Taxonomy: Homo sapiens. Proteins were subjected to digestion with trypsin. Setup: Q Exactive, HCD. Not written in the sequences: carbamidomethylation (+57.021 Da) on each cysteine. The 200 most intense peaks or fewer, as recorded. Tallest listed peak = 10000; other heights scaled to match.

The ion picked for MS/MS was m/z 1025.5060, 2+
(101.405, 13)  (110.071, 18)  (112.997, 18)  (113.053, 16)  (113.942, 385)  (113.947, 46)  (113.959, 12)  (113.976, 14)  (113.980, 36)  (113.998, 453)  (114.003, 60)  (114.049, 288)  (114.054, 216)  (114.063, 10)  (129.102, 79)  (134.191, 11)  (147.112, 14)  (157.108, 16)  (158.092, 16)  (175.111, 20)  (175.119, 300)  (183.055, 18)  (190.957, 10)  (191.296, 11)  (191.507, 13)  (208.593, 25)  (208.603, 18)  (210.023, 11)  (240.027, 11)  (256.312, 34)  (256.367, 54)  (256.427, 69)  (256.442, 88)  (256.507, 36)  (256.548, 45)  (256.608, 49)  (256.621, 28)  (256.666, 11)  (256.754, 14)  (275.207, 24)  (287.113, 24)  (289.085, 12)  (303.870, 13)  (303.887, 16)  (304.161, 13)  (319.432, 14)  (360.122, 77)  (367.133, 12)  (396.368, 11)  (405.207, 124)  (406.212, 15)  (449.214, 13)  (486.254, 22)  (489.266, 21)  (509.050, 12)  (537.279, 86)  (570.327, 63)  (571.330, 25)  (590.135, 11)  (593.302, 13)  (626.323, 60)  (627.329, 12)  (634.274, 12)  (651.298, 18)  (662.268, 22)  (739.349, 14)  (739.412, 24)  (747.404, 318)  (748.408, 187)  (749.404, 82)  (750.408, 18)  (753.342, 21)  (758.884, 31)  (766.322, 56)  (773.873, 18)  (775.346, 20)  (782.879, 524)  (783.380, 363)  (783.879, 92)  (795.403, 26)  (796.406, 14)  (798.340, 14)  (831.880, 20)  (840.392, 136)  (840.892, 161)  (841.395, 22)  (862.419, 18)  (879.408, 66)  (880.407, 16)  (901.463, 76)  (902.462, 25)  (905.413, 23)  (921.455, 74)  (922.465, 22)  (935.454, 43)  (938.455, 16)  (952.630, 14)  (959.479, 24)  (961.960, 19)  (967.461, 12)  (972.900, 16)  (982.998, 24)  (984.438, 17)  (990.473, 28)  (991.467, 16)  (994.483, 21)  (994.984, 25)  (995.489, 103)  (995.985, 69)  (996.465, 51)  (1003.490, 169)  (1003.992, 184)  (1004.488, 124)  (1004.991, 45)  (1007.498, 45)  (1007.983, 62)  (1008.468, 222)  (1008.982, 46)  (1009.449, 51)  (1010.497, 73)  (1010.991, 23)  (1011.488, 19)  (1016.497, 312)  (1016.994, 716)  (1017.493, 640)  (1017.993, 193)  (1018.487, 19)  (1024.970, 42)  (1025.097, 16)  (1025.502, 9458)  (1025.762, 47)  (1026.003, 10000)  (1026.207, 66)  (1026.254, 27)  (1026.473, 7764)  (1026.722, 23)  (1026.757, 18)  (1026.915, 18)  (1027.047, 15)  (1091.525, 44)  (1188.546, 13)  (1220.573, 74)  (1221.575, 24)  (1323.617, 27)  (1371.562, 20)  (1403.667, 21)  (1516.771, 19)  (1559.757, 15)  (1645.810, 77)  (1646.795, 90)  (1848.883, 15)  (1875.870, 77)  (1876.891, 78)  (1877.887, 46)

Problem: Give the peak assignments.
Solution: 175.119 (y1); 304.161 (y2); 405.207 (y3); 862.419 (y7); 990.473 (y8); 1091.525 (y9); 1220.573 (y10); 739.349 (y12²⁺); 782.879 (y13²⁺); 840.392 (y14²⁺); 486.254 (b4); 959.479 (b8); 1403.667 (b12); 1516.771 (b13); 758.884 (b13²⁺); 1645.810 (b14); 1875.870 (b16); 938.455 (b16²⁺); 157.108 (y1-H2O); 158.092 (y1-NH3); 773.873 (y13-H2O²⁺); 831.880 (y14-NH3²⁺); 1016.497 (precursor-H2O²⁺); 1016.994 (precursor-NH3²⁺); 1025.502 (precursor²⁺); 406.212 (y3+i); 783.380 (y13²⁺+i); 783.879 (y13²⁺+2i); 840.892 (y14²⁺+i); 841.395 (y14²⁺+2i); 991.467 (y8+i); 1017.493 (precursor-NH3²⁺+i); 1017.993 (precursor-NH3²⁺+2i); 1018.487 (precursor-NH3²⁺+3i); 1026.003 (precursor²⁺+i); 1221.575 (y10+i)

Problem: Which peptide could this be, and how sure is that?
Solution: KLEDSTRETQSQLETER
Est. probability: 0.99
Other contenders: n/a

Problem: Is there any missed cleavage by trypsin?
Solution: 2 (after K1 and R7).

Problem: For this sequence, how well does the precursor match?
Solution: Compared with the calculated m/z (1025.5060), the error amounts to 0.0 ppm.

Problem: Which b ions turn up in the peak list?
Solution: b4, b8, b12, b13, b14 and b16.

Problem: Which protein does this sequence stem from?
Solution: Desmoplakin (DSP, P15924), residues 1916 to 1932.